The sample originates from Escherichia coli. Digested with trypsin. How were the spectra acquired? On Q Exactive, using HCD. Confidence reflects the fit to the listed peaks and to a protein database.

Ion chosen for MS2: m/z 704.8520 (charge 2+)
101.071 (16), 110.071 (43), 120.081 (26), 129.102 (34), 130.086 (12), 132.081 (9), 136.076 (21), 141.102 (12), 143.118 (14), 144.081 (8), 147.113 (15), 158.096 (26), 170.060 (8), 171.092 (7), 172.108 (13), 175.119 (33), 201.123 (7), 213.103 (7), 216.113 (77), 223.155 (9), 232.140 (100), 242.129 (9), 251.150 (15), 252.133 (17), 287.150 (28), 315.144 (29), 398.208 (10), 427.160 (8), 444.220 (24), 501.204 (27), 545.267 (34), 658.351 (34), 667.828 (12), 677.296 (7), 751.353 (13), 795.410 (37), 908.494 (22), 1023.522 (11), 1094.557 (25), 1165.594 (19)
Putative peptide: [+57.0215]-WAADIHITPDGR [fairly confident, 90%]
PTMs: carbamidomethylation on the N-terminus
Elemental formula: C62H93N19O19
Intensity explained: 67%
Cleavages seen: 10 of 11
Species: Escherichia coli
Observed mass: 1407.689 Da
Order not shown by the fragments: P9-D10
Annotation: 110.071 H immonium | 175.119 y(1) | 216.113 a(1) | 223.155 int IH-CO | 232.140 y(2) | 251.150 int IH | 287.150 a(2) | 315.144 b(2) | 398.208 y(7)²⁺ | 444.220 y(4) | 501.204 b(4) | 545.267 y(5) | 658.351 y(6) | 751.353 b(6) | 795.410 y(7) | 908.494 y(8) | 1023.522 y(9) | 1094.557 y(10) | 1165.594 y(11)